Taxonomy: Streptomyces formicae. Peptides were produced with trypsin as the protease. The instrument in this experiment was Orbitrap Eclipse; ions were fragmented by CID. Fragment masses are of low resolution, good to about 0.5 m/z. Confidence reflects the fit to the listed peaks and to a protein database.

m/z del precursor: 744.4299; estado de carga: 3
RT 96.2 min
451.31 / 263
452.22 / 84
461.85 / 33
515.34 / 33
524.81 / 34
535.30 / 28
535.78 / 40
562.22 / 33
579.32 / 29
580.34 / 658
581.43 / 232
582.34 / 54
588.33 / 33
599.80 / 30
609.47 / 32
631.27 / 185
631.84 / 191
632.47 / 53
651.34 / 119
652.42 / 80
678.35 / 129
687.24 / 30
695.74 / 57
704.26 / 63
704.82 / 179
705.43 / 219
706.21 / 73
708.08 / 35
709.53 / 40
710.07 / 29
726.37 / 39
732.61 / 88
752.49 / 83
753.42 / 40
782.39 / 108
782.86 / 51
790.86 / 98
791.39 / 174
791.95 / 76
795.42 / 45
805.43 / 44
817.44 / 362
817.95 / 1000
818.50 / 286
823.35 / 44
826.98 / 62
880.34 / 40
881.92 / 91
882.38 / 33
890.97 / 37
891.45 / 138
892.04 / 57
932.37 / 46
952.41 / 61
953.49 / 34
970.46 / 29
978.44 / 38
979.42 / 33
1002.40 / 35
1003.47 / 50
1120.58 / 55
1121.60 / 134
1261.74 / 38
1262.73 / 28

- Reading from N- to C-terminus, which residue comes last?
  Lysine, K.

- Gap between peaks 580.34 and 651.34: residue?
  For a gap of 71.00, the match is alanine (A), with residue mass 71.04.

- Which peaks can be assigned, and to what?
  451.31 is y(1) +K(tmtpro), 580.34 is y(2) +E, 651.34 is y(3) +A, 752.49 is y(4) +T, 823.35 is y(5) +A, 970.46 is y(6) +F, 588.33 is b(3) +(tmtpro)-VLA, 1261.74 is b(10), 631.84 is b(10) 2+, 704.82 is b(11) 2+ +F, 791.39 is b(13) 2+ +AT, 891.45 is b(15) 2+ +AE, 817.95 is b(14)-H2O 2+, 881.92 is b(15)-H2O 2+, 782.39 is b(13)-H2O 2+ or b(13)-NH3 2+, 452.22 is y(1) isotope, 581.43 is y(2) isotope, 753.42 is y(4) isotope, 1262.73 is b(10) isotope

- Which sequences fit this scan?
  (tmtpro)-VLAASSLTDVFATAEK(tmtpro) 0.99

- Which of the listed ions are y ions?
  y1, y2, y3, y4, y5 and y6.

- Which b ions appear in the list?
  b3, b10, b11, b13 and b15.